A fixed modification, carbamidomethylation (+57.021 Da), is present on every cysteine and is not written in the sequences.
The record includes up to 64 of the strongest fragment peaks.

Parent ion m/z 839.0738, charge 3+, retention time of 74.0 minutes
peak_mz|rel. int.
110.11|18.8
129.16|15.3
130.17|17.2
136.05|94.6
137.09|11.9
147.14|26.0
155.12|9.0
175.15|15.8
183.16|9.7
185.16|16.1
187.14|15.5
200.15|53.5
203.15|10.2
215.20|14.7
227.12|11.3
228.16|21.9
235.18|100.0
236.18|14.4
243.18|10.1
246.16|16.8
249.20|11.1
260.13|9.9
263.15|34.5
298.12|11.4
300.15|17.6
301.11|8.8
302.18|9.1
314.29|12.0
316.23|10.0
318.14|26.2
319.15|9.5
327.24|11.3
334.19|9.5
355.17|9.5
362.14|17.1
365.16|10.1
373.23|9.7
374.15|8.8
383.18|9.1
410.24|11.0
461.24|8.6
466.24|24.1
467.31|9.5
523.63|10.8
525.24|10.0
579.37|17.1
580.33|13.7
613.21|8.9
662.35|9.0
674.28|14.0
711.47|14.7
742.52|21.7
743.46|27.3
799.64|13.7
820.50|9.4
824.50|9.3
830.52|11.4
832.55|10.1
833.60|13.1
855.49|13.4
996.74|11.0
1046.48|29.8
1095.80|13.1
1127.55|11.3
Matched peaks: 147.14: y1; 246.16: y2; 466.24: y4; 579.37: y5; 742.52: y6; 855.49: y7; 263.15: b2; 410.24: b3; 525.24: b4; 129.16: y1-H2O; 228.16: y2-H2O; 235.18: a2; 110.11: imm H; 136.05: imm Y; 467.31: y4 isotope
Match: YVM(ox)DVVQHPDTETELYIGYVK [0.99]
Modified residues: oxidation on M3
Elemental formula: C114H171N25O37S
Explained intensity: 40%
Bonds covered: 9 of 20
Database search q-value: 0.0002
Organism: Salmonella phage

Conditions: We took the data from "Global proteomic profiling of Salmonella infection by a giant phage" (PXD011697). Species of origin: Salmonella phage SPN3US. Experimental condition: material: cells; medium: M9CA medium with glucose. Digest: trypsin. Measurements were performed with Orbitrap Fusion Lumos as the instrument. Fragment tolerance: 0.5 m/z.